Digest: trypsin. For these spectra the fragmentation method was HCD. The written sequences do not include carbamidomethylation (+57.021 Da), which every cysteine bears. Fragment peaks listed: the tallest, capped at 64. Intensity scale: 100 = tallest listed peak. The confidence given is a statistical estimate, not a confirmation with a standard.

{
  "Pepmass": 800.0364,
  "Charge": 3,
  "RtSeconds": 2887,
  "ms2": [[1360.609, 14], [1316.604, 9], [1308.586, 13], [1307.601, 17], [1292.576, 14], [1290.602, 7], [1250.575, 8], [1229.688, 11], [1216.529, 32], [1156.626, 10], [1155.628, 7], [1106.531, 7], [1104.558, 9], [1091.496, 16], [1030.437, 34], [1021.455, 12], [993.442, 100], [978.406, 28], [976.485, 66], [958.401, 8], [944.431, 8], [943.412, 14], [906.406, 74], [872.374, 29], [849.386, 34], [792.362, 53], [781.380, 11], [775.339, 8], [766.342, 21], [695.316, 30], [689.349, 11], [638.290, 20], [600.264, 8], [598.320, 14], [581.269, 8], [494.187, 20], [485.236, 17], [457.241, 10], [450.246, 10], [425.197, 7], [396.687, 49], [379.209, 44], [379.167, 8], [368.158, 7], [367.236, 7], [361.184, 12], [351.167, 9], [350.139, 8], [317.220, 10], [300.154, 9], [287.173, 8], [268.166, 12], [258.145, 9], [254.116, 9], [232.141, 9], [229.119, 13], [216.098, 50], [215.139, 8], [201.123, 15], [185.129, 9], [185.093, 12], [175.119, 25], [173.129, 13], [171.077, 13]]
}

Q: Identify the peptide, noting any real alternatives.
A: SGAYDPSSGGVIGSGISGGPGGSDFGR
P(correct): 99%

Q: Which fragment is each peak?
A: y_1 175.119, y_2 232.141, y_3 379.209, y_5 581.269, y_6 638.290, y_7 695.316, y_8 792.362, y_8^2 396.687, y_9 849.386, y_9^2 425.197, y_10 906.406, y_11 993.442, y_12 1106.531, y_14 1250.575, y_15 1307.601, b_3 216.098, b_5 494.187, b_12 1091.496, b_15 1292.576, y_8-NH3 775.339, internal-IS-CO 173.129, internal-PS 185.093, internal-IS 201.123, internal-IGS 258.145, internal-AYD 350.139, internal-PSSGGV 485.236

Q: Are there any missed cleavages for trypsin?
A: The peptide contains none.